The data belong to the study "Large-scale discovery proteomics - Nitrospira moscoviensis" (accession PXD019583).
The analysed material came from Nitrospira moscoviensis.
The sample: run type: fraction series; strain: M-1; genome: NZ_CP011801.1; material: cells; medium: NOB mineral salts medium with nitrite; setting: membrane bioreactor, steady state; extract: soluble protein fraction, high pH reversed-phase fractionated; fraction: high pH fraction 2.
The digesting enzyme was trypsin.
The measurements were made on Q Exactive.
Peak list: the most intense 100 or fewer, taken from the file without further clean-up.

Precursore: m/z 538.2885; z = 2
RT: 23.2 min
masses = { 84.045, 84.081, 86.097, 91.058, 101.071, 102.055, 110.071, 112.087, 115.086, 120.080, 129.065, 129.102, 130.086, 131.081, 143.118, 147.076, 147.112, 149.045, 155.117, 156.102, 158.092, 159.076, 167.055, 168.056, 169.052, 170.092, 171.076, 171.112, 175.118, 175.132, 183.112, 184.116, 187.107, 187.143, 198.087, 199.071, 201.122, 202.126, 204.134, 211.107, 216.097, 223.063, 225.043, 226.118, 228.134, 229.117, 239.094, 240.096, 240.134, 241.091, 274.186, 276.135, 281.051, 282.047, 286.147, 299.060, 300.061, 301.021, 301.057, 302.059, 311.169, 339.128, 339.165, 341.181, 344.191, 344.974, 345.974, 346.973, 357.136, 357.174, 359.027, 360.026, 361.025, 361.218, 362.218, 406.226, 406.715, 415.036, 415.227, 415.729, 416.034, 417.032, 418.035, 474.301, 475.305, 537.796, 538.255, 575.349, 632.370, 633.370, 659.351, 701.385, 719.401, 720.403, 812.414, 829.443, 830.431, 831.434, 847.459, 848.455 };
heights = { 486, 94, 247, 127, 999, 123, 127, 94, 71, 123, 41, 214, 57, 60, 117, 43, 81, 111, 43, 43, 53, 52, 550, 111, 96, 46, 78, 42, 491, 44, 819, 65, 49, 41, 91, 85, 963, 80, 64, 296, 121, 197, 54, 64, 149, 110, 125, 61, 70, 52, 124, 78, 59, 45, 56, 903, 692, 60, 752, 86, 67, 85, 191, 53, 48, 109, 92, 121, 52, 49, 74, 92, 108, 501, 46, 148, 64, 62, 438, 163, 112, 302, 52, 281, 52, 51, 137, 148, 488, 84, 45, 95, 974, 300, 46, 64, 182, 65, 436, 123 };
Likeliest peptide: EVQSGTLSVR
Confidence in the match: very strong
Modified residues: none
Molecular formula: C44H78N14O17
Calculated mass: 1074.5669 Da
Error: -4.2 ppm
Bond coverage: 8 of 9
Protein match: Threonine--tRNA ligase (thrS, A0A0K2G831)
Species: Nitrospira moscoviensis
Measured neutral mass: 1074.562 Da
Annotated peaks: 84.045 is imm(E-H2O); 86.097 is imm(L/I); 101.071 is imm(Q); 102.055 is a1; 112.087 is imm(R-NH3); 158.092 is y1-NH3; 175.118 is y1; 201.122 is a2; 202.126 is a2+i; 211.107 is b2-H2O; 229.117 is b2; 274.186 is y2; 339.165 is b3-H2O; 344.191 is y3-NH3; 357.174 is b3; 361.218 is y3; 362.218 is y3+i; 415.227 is y8-H2O^2; 415.729 is y8-H2O^2+i; 474.301 is y4; 475.305 is y4+i; 575.349 is y5; 632.370 is y6; 633.370 is y6+i; 701.385 is y7-H2O; 719.401 is y7; 720.403 is y7+i; 829.443 is y8-H2O; 830.431 is y8-NH3; 831.434 is y8-NH3+i; 847.459 is y8; 848.455 is y8+i